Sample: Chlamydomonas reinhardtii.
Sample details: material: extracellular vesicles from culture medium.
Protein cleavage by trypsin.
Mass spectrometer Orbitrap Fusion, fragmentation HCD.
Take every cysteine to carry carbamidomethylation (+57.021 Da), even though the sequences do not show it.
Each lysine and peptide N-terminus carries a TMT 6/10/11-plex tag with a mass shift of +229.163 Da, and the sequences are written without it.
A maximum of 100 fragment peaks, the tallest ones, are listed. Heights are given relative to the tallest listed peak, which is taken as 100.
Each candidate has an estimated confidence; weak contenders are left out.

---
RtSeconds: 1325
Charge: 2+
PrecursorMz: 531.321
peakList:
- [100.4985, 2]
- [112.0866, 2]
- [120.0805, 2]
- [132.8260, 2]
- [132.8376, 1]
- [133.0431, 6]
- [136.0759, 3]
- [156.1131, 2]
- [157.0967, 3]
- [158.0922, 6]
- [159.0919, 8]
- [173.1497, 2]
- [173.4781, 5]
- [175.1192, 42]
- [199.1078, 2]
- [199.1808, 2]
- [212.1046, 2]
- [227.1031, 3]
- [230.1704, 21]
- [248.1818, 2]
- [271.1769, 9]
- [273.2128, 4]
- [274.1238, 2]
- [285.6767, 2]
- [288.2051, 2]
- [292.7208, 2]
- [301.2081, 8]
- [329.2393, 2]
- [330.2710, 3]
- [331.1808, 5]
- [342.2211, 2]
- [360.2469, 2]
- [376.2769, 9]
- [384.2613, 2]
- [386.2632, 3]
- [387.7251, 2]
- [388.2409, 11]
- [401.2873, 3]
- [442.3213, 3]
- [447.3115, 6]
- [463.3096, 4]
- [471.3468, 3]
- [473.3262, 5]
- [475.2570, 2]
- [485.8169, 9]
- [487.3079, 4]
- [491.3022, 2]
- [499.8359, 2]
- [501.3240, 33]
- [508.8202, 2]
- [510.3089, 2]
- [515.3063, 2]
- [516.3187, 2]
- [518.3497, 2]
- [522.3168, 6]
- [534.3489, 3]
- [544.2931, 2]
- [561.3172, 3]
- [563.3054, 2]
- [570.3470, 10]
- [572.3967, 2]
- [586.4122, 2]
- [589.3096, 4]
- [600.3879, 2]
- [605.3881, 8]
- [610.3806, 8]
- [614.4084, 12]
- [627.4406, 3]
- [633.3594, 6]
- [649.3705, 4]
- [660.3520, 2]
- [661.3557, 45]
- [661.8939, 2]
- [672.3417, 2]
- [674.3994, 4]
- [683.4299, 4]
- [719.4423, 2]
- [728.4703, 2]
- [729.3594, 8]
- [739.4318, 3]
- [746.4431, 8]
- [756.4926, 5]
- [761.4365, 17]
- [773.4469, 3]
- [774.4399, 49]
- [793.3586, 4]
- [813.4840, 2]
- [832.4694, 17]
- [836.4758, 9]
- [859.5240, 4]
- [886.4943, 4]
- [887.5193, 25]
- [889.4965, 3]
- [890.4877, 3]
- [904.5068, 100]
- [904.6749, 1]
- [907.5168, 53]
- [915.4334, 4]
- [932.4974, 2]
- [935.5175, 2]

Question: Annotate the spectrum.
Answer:
y1: 175.1192
y2: 288.2051
y3: 401.2873
y4: 561.3172
y5: 674.3994
y6: 761.4365
b1: 301.2081
b2: 388.2409
b3: 501.3240
b4: 661.3557
b5: 774.4399
b6: 887.5193
y1-NH3: 158.0922
y2-NH3: 271.1769
y3-NH3: 384.2613
y4-NH3: 544.2931
a1: 273.2128
a2: 360.2469
a3: 473.3262
a4: 633.3594
a5: 746.4431
a6: 859.5240
prec-H2O 2+: 522.3168
immonium R-NH3: 112.0866
immonium C(cam): 133.0431
whole tag: 230.1704

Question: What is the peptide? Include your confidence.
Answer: ASLCLLR
Confidence in the match: high

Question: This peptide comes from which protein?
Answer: Clathrin adaptor alpha/beta/gamma-adaptin appendage Ig-like subdomain domain-containing protein (CHLRE_12g488850v5, A0A2K3D282), residues 165 to 171.

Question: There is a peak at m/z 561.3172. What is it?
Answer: m/z 561.3172 = y4; the last 4 residues (CLLR), charge 1+.

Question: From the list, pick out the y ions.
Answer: y1, y2, y3, y4, y5 and y6.